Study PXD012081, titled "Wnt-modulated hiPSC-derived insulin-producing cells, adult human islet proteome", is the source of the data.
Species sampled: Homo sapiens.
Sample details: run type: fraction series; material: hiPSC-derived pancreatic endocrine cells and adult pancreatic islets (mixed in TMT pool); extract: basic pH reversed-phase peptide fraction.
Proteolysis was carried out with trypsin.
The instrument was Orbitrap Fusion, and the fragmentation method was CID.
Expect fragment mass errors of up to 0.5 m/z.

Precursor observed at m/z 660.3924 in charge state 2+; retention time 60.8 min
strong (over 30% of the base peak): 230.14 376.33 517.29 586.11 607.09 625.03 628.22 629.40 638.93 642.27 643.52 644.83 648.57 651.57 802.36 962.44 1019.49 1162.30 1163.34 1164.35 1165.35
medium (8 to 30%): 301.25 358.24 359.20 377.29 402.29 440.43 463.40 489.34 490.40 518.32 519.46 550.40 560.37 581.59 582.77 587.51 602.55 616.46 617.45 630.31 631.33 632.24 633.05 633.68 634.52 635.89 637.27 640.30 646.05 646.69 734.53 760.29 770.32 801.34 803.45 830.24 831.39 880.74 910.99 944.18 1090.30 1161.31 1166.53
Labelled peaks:
m/z 376.33: y1 +K[TMT6plex]
m/z 463.40: y2 +S
m/z 550.40: y3 +S
m/z 734.53: y5 +AL
m/z 962.44: y7 +PM
m/z 1019.49: y8 +G
m/z 301.25: b1 +[TMT6plex]-A
m/z 586.11: b4 +GPM
m/z 770.32: b6 +AL
m/z 358.24: b2 or y1-18
m/z 651.57: p-18^2
m/z 377.29: y1+i
First choice: [TMT6plex]-AGPMALSSK[TMT6plex] - 0.98
Formula: C52[13C]8H104N12[15N]2O16S | Calculated mass: 1318.7685 Da | Precursor mass error: +1.4 ppm | Explained intensity: 21% | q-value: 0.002 | Organism: Homo sapiens | Observed mass: 1318.770 Da | Order not fixed by the main ion series: P3-M4, A5-L6